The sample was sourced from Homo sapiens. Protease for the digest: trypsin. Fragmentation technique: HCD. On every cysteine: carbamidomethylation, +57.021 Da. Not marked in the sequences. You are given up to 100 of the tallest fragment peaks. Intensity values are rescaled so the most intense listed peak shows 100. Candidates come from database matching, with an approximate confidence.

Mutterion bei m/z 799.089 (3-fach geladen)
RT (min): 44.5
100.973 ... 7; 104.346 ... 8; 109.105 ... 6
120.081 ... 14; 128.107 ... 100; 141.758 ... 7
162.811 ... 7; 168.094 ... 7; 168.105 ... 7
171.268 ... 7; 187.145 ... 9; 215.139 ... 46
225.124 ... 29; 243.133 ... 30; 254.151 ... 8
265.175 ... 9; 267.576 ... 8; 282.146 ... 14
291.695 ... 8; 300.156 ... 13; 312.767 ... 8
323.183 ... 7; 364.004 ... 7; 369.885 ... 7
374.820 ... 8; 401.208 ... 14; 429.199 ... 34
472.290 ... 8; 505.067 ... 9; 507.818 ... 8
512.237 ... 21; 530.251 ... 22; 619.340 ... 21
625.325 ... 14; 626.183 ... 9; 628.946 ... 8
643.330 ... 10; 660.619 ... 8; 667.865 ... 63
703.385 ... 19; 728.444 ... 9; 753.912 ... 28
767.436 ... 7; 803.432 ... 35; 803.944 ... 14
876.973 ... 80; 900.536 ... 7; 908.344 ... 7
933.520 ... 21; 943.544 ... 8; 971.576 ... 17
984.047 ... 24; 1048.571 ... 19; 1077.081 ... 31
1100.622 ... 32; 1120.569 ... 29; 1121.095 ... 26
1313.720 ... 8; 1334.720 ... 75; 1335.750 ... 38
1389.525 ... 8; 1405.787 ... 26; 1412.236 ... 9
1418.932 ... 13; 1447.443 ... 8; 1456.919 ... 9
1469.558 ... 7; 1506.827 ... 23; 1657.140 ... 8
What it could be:
- (+42.01)-ISGETIFVTAPHEATAGIIGVNR (0.99)
Mods: acetylation on the N-terminus | Theoretical neutral mass: 2394.2543 Da | Explained intensity: 72% | Bond coverage: 15 of 22 | From protein: Clathrin heavy chain 1 (CLTC, Q00610) | Residues: 298-320 | Taxon: Homo sapiens | Neutral mass: 2394.245 Da | Order taken from the database: T15-A16, G17-R23
Interpreted peaks: immonium F (120.081); a(1) (128.107); a(2) (215.139); b(2)-H2O (225.124); b(2) (243.133); b(3)-H2O (282.146); b(3) (300.156); a(4) (401.208); b(4) (429.199); b(5)-H2O (512.237); b(5) (530.251); y(12)^2 (619.340); b(6)-H2O (625.325); b(6) (643.330); y(13)^2 (667.865); y(14)^2 (703.385); y(7) (728.444); y(15)^2 (753.912); y(16)^2 (803.432); y(17)^2 (876.973); y(9) (900.536); y(18)^2 (933.520); y(10) (971.576); y(19)^2 (984.047); y(20)^2 (1048.571); y(21)^2 (1077.081); y(11) (1100.622); y(22)^2 (1120.569); y(13) (1334.720); y(14) (1405.787); y(15) (1506.827)